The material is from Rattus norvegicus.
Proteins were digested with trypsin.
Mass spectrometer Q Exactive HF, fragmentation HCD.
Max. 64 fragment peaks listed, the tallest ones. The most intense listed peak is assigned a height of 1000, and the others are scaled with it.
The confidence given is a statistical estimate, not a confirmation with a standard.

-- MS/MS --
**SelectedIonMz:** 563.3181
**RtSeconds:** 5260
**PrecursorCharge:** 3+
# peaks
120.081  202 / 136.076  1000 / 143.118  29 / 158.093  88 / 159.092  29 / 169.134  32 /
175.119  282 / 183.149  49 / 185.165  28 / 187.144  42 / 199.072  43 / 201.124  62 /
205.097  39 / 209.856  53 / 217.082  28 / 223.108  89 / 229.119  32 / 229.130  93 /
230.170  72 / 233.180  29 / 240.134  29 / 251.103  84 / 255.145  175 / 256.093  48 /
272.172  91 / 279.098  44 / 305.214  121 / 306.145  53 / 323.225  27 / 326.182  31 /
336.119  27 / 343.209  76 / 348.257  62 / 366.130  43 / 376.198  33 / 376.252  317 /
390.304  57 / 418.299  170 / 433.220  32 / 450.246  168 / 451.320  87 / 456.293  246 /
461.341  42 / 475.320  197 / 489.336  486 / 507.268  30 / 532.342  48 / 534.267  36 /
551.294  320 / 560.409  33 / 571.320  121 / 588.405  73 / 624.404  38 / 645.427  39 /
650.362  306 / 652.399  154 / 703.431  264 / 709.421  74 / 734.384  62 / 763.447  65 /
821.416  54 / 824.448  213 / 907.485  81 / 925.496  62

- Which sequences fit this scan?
  [TMTpro]-ALYGDTLVTGFAR
How sure: 0.99
Other contenders: none

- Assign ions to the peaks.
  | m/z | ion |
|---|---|
| 136.076 | imm Y |
| 489.336 | b2 |
| 551.294 | y5 |
| 376.252 | b1 |
| 650.362 | y6 |
| 175.119 | y1 |
| 824.448 | b5 |
| 120.081 | imm F |
| 450.246 | y4 |
| 652.399 | b3 |
| 305.214 | cleaved tag |
| 229.130 | y2-NH3 |
| 158.093 | y1-NH3 |
| 907.485 | b6-H2O |
| 709.421 | b4 |
| 763.447 | y7 |
| 201.124 | internal-VT |
| 348.257 | a1 |
| 925.496 | b6 |
| 306.145 | internal-TGF |
| 199.072 | internal-DT-H2O |
| 461.341 | a2 |
| 205.097 | internal-GF |
| 624.404 | a3 |
| 534.267 | y5-NH3 |
| 376.198 | y3-NH3 |
| 433.220 | y4-NH3 |
| 217.082 | internal-DT |
| 336.119 | internal-YGD |
Another precursor seems to contribute: [TMTpro]-LGLDYSYDLAPR, 3+, precursor 562.97. Ions: y2 272.172, y3 343.209, y4 456.293, b2 475.320, y5 571.320, b3 588.405, b4 703.431, y6 734.384, y7 821.416